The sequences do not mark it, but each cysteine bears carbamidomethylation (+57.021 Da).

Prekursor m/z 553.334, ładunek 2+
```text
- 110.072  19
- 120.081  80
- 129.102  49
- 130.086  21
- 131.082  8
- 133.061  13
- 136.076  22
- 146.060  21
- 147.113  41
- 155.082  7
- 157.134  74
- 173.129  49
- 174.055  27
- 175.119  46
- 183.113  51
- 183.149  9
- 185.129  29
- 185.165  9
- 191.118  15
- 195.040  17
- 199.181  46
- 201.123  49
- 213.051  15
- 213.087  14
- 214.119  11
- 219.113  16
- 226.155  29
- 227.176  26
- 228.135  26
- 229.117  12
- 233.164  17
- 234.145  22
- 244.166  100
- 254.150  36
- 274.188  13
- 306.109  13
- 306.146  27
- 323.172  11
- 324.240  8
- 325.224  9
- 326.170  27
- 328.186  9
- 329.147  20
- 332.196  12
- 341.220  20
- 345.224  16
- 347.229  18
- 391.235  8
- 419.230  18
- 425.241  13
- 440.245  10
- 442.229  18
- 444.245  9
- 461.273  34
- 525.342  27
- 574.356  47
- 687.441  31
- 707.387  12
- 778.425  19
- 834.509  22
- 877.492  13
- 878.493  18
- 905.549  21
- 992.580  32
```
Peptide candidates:
- ISAFILNLSK | 99%
Calculated monoisotopic mass: 1104.6543 Da | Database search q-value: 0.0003 | Neutral mass: 1104.653 Da | Residues whose order the peaks leave open: none
Fragment matches: 244.17 a3, 120.08 imm(F), 183.11 b2-H2O, 173.13 a2, 129.10 y1-H2O, 201.12 b2, 574.36 y5, 199.18 int IL-CO, 147.11 y1, 254.15 b3-H2O, 461.27 y4, 992.58 y9, 687.44 y6, 306.15 int SAF, 228.14 int LN, 227.18 int IL, 834.51 y7, 234.15 y2, 130.09 y1-NH3, 905.55 y8, 341.22 int ILN, 347.23 y3, 419.23 b4, 219.11 int AF, 191.12 int AF-CO, 332.20 int AFI, 444.25 y4-NH3, 391.24 a4

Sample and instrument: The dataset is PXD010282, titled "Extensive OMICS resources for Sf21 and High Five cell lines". The study covers Spodoptera frugiperda and Trichoplusia ni. Experimental condition: strain: Sf21; material: cells; extract: tryptic peptides, high pH reversed-phase prefractionated; method: MaxQuant Andromeda peak list, HCD FTMS. Enzymatic digestion was performed using trypsin. Fragments with a clear isotope pattern were recalculated as singly charged ions.